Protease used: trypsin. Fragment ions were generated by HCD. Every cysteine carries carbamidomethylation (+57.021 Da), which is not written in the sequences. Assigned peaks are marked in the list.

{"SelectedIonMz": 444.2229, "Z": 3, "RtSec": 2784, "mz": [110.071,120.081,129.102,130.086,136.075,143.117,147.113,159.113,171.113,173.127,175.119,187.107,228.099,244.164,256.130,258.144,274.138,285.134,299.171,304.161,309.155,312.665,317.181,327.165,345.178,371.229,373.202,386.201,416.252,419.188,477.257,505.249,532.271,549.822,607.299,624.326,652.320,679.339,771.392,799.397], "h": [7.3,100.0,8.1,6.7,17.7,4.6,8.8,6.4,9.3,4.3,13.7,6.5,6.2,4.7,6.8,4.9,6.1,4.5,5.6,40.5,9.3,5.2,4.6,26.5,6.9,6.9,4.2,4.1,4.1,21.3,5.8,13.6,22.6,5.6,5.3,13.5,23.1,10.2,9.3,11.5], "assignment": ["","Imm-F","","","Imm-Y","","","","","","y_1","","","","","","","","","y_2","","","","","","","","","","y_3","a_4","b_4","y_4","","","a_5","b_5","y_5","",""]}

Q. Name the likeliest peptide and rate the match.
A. QRGYFFLDER
Confidence: 99%

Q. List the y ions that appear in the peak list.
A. y1, y2, y3, y4 and y5.

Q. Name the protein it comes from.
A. PDZ and LIM domain protein 4 (PDLIM4, P50479, Homo sapiens), residues 290 to 299 (other genes whose proteins hold it: 1).

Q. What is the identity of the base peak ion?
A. What appears at m/z 120.081 is Imm-F, namely the immonium ion of phenylalanine.